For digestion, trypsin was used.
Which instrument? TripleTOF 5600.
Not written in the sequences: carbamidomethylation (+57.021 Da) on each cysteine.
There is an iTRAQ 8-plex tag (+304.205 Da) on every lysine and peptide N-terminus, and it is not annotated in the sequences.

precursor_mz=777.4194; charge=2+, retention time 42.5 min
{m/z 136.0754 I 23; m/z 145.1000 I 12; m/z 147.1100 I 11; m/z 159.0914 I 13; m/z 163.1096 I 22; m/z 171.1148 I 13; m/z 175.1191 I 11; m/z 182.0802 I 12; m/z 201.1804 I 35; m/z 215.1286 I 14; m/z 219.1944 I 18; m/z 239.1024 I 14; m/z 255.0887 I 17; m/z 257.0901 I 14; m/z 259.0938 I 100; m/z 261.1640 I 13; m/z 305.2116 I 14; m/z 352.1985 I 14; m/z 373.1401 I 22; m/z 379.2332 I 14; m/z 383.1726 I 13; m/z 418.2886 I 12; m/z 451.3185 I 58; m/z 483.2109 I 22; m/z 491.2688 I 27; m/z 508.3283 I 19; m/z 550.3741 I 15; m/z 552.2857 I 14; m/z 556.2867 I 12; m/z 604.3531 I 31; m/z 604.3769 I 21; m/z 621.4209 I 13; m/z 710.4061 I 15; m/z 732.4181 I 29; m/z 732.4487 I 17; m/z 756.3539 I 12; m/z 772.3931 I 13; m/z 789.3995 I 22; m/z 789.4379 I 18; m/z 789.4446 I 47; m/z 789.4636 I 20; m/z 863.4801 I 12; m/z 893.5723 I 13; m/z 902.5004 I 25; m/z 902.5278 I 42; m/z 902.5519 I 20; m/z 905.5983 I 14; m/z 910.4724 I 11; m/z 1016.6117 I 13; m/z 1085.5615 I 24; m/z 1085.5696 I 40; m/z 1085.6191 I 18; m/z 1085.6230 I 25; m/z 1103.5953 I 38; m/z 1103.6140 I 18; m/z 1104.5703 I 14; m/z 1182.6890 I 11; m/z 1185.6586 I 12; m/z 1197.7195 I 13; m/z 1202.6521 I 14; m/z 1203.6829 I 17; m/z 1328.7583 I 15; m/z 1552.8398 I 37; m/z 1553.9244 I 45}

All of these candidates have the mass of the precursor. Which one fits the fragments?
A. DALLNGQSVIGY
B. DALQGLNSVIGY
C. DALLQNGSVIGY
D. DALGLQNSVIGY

B (DALQGLNSVIGY).

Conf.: 99%
Assignments: 136.0754 -> imm. Y, 182.0802 -> y(1), 239.1024 -> y(2), 305.2116 -> cleaved tag, 491.2688 -> b(2), 604.3531 -> b(3), 732.4181 -> b(4), 789.4379 -> b(5), 902.5278 -> b(6), 1085.5696 -> b(8)-18, 1103.5953 -> b(8), 1185.6586 -> b(9)-17, 1202.6521 -> b(9)